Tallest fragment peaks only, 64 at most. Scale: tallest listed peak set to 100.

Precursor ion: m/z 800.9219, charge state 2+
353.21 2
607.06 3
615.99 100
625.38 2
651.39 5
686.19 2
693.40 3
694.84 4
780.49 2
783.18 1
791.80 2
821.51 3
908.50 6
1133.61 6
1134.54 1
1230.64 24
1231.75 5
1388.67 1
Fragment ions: {"353.21": "b4-H2O", "607.06": "y12-H2O^2+", "615.99": "y12^2+", "625.38": "y5", "651.39": "y13^2+", "693.40": "b8", "694.84": "y14^2+", "780.49": "b9", "821.51": "y7", "908.50": "y8", "1133.61": "y11", "1134.54": "y11 iso1", "1230.64": "y12", "1231.75": "y12 iso1", "1388.67": "y14"}
Best hit: VLSAPPGASPVSFSER (confidence 90%)
PTMs: none; Elemental formula: C71H113N19O23; Precursor mass error: +2.2 ppm; Share of listed intensity explained: 97%; Backbone bonds with an ion: 7 of 15; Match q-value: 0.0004; Neutral mass: 1599.829 Da

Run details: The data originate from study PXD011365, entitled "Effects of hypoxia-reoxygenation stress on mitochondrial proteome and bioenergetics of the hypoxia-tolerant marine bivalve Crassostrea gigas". Origin (species): Magallana gigas. Sample conditions: material: gill mitochondria. Proteins were subjected to digestion with trypsin. Dissociation method: CID. Fragment m/z values are accurate only to about 0.5.